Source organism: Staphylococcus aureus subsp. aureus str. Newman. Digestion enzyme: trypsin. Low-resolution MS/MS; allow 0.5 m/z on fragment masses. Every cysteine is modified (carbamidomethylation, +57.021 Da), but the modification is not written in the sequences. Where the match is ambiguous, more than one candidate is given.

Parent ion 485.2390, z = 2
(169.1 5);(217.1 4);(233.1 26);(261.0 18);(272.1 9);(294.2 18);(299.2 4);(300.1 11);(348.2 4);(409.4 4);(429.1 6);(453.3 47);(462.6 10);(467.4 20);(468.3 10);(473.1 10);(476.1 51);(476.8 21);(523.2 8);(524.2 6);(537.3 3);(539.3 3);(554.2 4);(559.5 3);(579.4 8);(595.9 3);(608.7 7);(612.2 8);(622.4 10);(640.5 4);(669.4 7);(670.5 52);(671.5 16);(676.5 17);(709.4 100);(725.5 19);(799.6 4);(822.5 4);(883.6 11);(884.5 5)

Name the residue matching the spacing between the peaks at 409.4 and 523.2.
The step is 113.8; asparagine (N) has residue mass 114.0 and matches it.

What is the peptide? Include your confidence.
* M(+15.99)ISVNDFK: 99%

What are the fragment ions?
233.1 = a2 | 261.0 = b2 | 294.2 = y2 | 348.2 = b3 | 409.4 = y3 | 429.1 = b4-H2O | 476.1 = precursor-H2O++ | 523.2 = y4 | 622.4 = y5 | 676.5 = b6 | 709.4 = y6 | 822.5 = y7

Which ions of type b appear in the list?
b2, b3 and b6.

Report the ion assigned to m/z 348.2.
m/z 348.2 = b3; the first 3 residues (MIS), charge 1+.

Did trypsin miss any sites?
No, none.

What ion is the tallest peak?
The annotation at m/z 709.4 is y6, which stands for the last 6 residues (SVNDFK), charge 1+.